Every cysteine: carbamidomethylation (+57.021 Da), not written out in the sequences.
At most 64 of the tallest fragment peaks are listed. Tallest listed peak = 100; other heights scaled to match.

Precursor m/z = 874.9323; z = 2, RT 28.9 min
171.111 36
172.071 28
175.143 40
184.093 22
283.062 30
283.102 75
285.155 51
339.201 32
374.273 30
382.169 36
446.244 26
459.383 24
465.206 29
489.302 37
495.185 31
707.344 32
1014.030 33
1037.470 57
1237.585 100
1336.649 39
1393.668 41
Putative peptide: IGNAGVSICCLDDAKK[+28.0313]
Estimated probability: 60%
Could also be: IGNAGVSICCLDDAK[+28.0313]K (confidence 30%)
Protein's organism: Flavobacterium johnsoniae
Precursor neutral mass: 1747.850 Da
Fragment assignments (best match):
171.111 → b2
172.071 → int GN
175.143 → y1
285.155 → b3
374.273 → y3
489.302 → y4
1037.470 → y8
1237.585 → y10
1336.649 → y11
1393.668 → y12

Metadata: Sample from Flavobacterium johnsoniae UW101. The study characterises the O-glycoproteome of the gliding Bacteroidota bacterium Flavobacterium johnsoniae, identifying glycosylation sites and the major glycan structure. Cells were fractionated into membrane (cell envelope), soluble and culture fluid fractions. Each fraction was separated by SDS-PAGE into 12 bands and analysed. Experimental condition: strain: UW101; material: soluble fraction; extract: SDS-PAGE gel bands, trypsin digest. The digesting enzyme was trypsin. Measured on Orbitrap Fusion Lumos.